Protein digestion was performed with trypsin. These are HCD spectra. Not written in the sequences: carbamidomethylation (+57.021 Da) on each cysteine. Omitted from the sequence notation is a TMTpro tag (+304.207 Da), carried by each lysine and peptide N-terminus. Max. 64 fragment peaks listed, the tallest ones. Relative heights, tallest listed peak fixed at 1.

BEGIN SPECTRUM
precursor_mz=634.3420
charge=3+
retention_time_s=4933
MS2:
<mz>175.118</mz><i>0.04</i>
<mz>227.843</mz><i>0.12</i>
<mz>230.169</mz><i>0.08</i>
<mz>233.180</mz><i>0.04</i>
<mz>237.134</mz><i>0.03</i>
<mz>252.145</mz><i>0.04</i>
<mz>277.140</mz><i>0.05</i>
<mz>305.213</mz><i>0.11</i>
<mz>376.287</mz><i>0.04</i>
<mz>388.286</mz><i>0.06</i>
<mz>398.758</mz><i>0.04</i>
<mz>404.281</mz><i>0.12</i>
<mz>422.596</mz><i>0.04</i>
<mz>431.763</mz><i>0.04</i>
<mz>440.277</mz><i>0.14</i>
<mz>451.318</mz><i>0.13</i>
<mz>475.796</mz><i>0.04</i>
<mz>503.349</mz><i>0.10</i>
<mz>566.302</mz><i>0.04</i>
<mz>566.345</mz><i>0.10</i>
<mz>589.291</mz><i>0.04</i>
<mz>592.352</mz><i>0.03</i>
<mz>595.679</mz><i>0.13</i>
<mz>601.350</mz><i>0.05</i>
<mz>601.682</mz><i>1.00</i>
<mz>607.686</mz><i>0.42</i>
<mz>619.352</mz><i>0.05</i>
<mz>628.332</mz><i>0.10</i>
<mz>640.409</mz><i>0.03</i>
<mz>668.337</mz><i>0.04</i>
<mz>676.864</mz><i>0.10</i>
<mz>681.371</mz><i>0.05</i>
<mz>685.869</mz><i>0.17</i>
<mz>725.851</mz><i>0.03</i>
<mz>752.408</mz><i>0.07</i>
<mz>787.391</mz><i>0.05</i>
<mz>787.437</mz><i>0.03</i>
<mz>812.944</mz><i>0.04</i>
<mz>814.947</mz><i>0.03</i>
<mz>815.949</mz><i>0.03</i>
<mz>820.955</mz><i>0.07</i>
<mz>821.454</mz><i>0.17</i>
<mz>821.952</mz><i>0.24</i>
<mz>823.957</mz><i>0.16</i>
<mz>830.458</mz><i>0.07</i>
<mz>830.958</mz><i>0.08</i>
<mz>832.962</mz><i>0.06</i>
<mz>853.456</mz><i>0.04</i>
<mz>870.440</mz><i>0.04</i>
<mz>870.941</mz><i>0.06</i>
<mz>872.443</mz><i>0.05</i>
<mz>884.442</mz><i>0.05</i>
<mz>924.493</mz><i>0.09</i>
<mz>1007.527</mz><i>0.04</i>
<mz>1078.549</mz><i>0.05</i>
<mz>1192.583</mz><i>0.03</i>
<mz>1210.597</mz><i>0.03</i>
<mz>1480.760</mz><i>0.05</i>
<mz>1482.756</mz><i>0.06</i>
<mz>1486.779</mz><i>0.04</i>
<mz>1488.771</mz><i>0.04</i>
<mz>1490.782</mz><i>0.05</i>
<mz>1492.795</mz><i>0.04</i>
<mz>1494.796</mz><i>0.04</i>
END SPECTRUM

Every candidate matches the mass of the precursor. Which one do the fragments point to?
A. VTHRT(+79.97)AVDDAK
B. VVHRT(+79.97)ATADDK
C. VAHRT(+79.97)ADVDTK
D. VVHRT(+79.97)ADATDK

VVHRT(+79.97)ATADDK, choice B.

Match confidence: 99%
What each peak is: {"237.134": "int. VH", "305.213": "cleaved tag", "376.287": "a1+", "398.758": "b4++", "404.281": "b1+", "440.277": "b5-H3PO4++", "451.318": "y1+", "475.796": "b6-H3PO4++", "503.349": "b2+", "566.302": "b7-H2O++", "566.345": "y2+", "601.682": "precursor-H3PO4+++", "619.352": "b9-H3PO4++", "628.332": "precursor-H2O+++", "640.409": "b3+", "668.337": "b9++", "676.864": "b10-H3PO4++", "681.371": "y3+", "725.851": "b10++", "752.408": "y4+", "853.456": "y5+", "924.493": "y6+", "1007.527": "y7-H3PO4+"}